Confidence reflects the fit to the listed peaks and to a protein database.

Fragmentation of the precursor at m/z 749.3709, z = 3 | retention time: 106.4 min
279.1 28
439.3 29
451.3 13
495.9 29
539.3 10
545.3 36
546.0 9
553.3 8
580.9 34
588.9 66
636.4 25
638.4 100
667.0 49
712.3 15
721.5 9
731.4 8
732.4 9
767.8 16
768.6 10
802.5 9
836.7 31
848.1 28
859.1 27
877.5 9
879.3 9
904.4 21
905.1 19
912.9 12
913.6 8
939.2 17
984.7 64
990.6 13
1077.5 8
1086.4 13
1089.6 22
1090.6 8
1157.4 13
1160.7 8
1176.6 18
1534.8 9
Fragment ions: y2 +PY at 279.1, y5 +C(cam)LC(cam) at 712.3, y8 +C(cam)DV at 1086.4, y9 +A at 1157.4, b2 +(tmtpro)-TF at 553.3, b5 +PNL at 877.5, b6 +L at 990.6, b6^2+ at 495.9, b7 +V at 1089.6, b7^2+ at 545.3, b8 +A at 1160.7, b8^2+ at 580.9, b11 +C(cam)DV at 1534.8, b11^2+ at 767.8, b12^2+ +C(cam) at 848.1, b13^2+ +L at 904.4, b14^2+ +C(cam) at 984.7, y3 or b5^2+ at 439.3, b7 M+1 at 1090.6
Sequences that fit:
  (tmtpro)-TFPNLLVAC(cam)DVC(cam)LC(cam)PY	99%
Modifications: a TMTpro tag on the N-terminus, carbamidomethylation on C9, carbamidomethylation on C12 and carbamidomethylation on C14 | Molecular formula: C94[13C]7H157N21[15N]2O28S3 | Mass error: +0.1 ppm | Share of listed intensity explained: 46% | Cleavages seen: 9 of 15 | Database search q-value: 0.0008

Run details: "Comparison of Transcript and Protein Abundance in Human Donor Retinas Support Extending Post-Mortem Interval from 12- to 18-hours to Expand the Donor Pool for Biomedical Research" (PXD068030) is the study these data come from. Sample origin: Homo sapiens. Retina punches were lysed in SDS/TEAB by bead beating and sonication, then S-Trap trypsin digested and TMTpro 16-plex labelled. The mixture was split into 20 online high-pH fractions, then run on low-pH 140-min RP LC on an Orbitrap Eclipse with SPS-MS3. Sample details: material: retina (macular punch inferior to fovea); mixed in multiplex: post-mortem interval 12 h and 18 h, 7 donors; fraction: high pH fraction 30% acetonitrile. The protein sample was treated with trypsin for digestion. Spectra from Orbitrap Eclipse, fragmentation method CID. Fragment masses are of low resolution, good to about 0.5 m/z.